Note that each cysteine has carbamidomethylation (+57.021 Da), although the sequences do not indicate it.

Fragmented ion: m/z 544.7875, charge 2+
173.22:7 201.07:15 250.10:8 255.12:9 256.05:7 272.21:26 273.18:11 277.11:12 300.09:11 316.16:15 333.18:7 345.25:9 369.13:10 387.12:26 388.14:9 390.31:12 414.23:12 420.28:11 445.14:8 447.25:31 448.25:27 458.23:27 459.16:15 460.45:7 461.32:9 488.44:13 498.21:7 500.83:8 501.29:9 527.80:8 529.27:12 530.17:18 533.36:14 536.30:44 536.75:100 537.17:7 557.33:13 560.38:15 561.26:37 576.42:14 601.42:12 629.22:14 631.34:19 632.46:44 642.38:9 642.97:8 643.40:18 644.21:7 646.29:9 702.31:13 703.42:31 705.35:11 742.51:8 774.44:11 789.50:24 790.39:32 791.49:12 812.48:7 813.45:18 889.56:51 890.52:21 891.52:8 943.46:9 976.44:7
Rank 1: LSDAAAIGGWK
Confidence: almost certain, 99%
Modifications: none
Calculated monoisotopic mass: 1087.5662 Da
Precursor mass error: -5.3 ppm
Matched intensity: 33%
Backbone bonds with an ion: 9 of 10
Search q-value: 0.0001
From protein: Uncharacterized protein (AB1Y20_018625, A0AB34JNS2)
Position in protein: 153-163
Organism: Prymnesium parvum
Stretches of unproven order: W10-K11
Assigned peaks:
333.18,y_2
390.31,y_3
447.25,y_4
560.38,y_5
631.34,y_6
702.31,y_7
488.44,y_10++
201.07,b_2
316.16,b_3
387.12,b_4
458.23,b_5
529.27,b_6
642.38,b_7
369.13,b_4-H2O
173.22,a_2
501.29,a_6
536.75,prec-NH3++
388.14,b_4 13C

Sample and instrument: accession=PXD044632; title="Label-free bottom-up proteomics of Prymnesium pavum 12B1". This sample is of Prymnesium parvum origin. Experimental condition: strain: 12B1; material: lyophilized cell pellet; extract: tryptic peptides (urea/SDS lysate). Protease used: trypsin. Acquisition details: instrument Orbitrap Fusion, fragmentation CID. The fragment scans are low resolution (about ±0.5 m/z).